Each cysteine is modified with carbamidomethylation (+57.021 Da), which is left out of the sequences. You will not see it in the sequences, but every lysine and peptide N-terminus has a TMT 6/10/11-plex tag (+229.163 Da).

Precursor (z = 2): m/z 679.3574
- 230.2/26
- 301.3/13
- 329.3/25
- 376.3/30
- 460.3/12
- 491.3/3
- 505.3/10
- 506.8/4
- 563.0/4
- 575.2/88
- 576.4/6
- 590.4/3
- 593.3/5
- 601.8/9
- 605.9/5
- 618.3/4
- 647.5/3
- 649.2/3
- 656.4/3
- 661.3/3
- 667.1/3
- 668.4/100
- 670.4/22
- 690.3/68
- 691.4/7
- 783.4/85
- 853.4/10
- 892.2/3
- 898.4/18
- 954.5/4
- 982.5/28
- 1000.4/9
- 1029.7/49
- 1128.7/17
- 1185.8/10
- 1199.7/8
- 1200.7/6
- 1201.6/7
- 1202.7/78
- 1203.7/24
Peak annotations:
376.3	y1 +K
505.3	y2 +E
668.4	y3 +Y
783.4	y4 +D
898.4	y5 +D
1029.7	y6 +M
329.3	b1 +V
460.3	b2 +M
575.2	b3 +D
690.3	b4 +D
853.4	b5 +Y
982.5	b6 +E
301.3	a1
954.5	a6
670.4	parent-H2O^2
691.4	b4+i
Potential peptides:
1) VMDDYEK (99%)
Mods: only the fixed ones; Chemical formula: C54[13C]8H98N10[15N]2O19S; Theoretical neutral mass: 1356.7001 Da; Bonds covered: 6 of 6; Protein match: 26S proteasome non-ATPase regulatory subunit 3 (PAPYR_5327, A0ABQ8UKQ9); Protein positions: 380-386; Neutral mass: 1356.700 Da; Order not shown by the fragments: none

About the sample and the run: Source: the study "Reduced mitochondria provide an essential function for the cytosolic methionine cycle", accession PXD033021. The sample was sourced from Paratrimastix pyriformis. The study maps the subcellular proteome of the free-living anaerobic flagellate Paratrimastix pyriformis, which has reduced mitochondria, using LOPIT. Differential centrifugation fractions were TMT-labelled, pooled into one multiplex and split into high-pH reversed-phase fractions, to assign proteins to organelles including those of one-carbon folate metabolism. The peptides come from proteins digested with trypsin. Tandem mass spectra were obtained on Orbitrap Fusion by means of CID fragmentation. Fragment m/z values are accurate only to about 0.5.